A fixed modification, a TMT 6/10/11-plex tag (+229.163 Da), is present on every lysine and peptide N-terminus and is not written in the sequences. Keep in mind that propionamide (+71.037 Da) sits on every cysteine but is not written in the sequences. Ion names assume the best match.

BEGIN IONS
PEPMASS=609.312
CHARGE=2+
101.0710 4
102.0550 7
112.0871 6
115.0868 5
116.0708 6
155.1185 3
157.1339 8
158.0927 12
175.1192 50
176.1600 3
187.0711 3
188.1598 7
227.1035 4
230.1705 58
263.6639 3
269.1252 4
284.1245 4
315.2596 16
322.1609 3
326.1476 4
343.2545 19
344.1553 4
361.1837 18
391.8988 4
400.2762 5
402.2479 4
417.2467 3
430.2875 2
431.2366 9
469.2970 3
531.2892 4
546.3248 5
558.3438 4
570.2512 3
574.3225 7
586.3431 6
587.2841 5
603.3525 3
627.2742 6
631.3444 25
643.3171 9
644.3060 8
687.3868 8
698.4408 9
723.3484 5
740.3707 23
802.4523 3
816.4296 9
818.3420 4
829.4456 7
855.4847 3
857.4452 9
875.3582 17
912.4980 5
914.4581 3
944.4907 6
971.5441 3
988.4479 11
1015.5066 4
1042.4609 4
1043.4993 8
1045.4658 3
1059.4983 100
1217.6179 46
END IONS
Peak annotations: 175.12 = y1, 361.18 = y3, 587.28 = y5, 644.31 = y6, 818.34 = y7, 875.36 = y8, 343.25 = b1, 400.28 = b2, 574.32 = b3, 631.34 = b4, 857.45 = b6, 914.46 = b7, 1043.50 = b8, 158.09 = y1-NH3, 344.16 = y3-NH3, 570.25 = y5-NH3, 627.27 = y6-NH3, 315.26 = a1, 546.32 = a3, 603.35 = a4, 829.45 = a6, 1015.51 = a8, 1217.62 = precursor, 284.12 = int. GPE, 102.06 = imm. E, 112.09 = imm. R-NH3, 230.17 = tag ion
Putative IDs:
* LGCGPEGER - secure, 99%
Molecular formula: C47[13C]4H85N14[15N]O17S
Matched intensity: 55%
Cleavages seen: 7 of 8
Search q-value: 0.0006
Residues whose order the peaks leave open: P5-E6

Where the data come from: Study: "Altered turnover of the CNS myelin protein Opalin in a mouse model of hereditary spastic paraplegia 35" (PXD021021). Taxon: Mus musculus. Conditions of this sample: material: brain myelin; mixed conditions: wild type and FA2H knockout at 6, 13 and 17 months. Cleavage enzyme: trypsin. Recorded on LTQ Orbitrap Velos. Processing: isotope clusters collapsed and converted to charge 1; other peaks left as measured.